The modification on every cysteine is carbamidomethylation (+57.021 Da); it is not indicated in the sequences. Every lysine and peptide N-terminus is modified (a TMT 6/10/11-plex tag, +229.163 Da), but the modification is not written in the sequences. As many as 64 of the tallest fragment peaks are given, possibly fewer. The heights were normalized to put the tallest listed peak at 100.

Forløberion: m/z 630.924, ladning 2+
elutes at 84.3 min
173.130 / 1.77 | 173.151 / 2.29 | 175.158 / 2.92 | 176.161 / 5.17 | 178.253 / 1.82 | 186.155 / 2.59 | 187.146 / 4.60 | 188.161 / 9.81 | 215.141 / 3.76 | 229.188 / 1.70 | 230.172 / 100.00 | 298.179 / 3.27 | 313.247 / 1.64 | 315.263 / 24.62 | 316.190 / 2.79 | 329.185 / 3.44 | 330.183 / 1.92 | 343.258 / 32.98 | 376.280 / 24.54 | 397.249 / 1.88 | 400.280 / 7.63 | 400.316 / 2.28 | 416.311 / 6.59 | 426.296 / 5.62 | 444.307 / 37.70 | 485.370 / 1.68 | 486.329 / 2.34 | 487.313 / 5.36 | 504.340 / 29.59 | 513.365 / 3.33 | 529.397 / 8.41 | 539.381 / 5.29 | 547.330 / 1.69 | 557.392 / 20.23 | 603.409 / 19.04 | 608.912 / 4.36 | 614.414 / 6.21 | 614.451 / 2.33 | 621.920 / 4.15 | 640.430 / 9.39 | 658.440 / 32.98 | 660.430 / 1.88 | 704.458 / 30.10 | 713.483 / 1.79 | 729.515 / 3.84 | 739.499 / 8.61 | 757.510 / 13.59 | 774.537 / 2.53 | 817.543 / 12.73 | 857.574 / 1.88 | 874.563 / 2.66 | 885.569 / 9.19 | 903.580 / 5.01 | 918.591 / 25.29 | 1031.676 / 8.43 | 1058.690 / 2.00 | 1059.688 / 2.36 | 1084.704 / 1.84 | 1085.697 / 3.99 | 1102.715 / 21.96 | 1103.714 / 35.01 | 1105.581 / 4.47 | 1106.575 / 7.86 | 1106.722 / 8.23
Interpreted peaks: y1 +K 376.280 | y2 +Q 504.340 | y3 +V 603.409 | y4 +T 704.458 | y5 +I 817.543 | y6 +T 918.591 | b1 +L 343.258 | b2 +T 444.307 | b3 +I 557.392 | b4 +T 658.440 | b5 +V 757.510 | b6 +Q 885.569 | y2-H2O 486.329 | y2-NH3 487.313 | b2-H2O 426.296 | b3-H2O 539.381 | b4-H2O 640.430 | b5-H2O 739.499 | a1 315.263 | a2 416.311 | a3 529.397 | a5 729.515 | a6 857.574 | prec-H2O++ 621.920 | int(TI-CO) 187.146 | int(TI) 215.141 | int(TIT-H2O) 298.179 | int(TIT) 316.190 | int(TVQ) 329.185 | intact tag 230.172
Top candidate: LTITVQK
Estimated probability: 99%
Modified residues: only the fixed ones
Formula: C52[13C]8H107N11[15N]2O15
Share of listed intensity explained: 74%
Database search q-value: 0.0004
Protein: Heat shock protein Hsp20 (Dhaf_1695, B8FPS7)
Protein positions: 81-87
Species: Desulfitobacterium hafniense
Precursor neutral mass: 1259.833 Da
Order not shown by the fragments: none

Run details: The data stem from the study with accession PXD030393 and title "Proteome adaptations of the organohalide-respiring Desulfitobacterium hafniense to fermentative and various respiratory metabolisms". Species sampled: Desulfitobacterium hafniense DCB-2. Sample conditions: strain: DCB-2; material: cells; extract: OFF-Gel peptide fraction; fraction: 12. The peptides result from digestion with trypsin. Fragmentation by HCD; spectra measured on Orbitrap Fusion Lumos.